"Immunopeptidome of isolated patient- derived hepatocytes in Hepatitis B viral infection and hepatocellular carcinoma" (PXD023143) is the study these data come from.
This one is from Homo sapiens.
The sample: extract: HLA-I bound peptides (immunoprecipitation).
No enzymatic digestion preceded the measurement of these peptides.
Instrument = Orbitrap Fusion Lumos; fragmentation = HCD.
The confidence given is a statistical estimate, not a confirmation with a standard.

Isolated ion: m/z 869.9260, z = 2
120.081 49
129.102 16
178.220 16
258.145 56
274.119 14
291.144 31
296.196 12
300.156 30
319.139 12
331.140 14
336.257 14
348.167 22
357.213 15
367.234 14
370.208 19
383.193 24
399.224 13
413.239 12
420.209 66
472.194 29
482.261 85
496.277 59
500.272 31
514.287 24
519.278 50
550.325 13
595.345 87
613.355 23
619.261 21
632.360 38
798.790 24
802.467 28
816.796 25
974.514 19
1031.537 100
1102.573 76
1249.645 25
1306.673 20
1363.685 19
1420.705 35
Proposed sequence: GGGFGGGFAGGDGLLVGSEK (prob. 0.99)
Modified residues: none
Molecular formula: C76H115N21O26
Calculated monoisotopic mass: 1737.8322 Da
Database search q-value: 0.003
Order not fixed by the main ion series: G1-F4, G11-D12, G13-L14, G17-K20
Identified fragments:
* 120.08 = imm(F)
* 129.10 = y1-H2O
* 258.15 = y2-H2O
* 291.14 = a4
* 319.14 = b4
* 357.21 = internal LVGS
* 399.22 = internal DGLL
* 420.21 = y4
* 472.19 = b7-H2O
* 519.28 = y5
* 619.26 = b8-H2O
* 632.36 = y6
* 802.47 = y8
* 974.51 = y10
* 1031.54 = y11
* 1102.57 = y12
* 1249.65 = y13
* 1306.67 = y14
* 1363.69 = y15
* 1420.71 = y16